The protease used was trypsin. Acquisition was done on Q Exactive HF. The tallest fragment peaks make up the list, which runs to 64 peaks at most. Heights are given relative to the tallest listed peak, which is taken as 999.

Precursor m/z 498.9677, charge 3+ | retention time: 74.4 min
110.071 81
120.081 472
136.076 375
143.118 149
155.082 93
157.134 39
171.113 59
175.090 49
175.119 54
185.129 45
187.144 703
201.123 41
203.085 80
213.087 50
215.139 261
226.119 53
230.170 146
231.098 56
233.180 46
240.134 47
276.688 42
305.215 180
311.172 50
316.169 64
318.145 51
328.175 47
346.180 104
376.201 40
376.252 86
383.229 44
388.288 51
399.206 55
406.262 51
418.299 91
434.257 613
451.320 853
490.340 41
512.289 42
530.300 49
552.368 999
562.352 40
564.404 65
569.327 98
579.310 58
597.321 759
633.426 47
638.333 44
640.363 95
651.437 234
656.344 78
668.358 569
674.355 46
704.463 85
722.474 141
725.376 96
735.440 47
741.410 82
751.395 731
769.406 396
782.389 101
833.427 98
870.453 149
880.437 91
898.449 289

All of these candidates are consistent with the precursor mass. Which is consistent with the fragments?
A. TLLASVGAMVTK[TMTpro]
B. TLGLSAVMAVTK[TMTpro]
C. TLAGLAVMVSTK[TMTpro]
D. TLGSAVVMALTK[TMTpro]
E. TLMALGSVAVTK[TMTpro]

Chosen: E (TLMALGSVAVTK[TMTpro]).

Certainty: 99%
Annotation: 451.320 (y1) | 552.368 (y2) | 276.688 (y2^2+) | 651.437 (y3) | 722.474 (y4) | 215.139 (b2) | 346.180 (b3) | 530.300 (b5) | 674.355 (b7) | 633.426 (y3-H2O) | 704.463 (y4-H2O) | 399.206 (b4-H2O) | 512.289 (b5-H2O) | 656.344 (b7-H2O) | 187.144 (a2) | 316.169 (internal-LMA) | 305.215 (whole tag)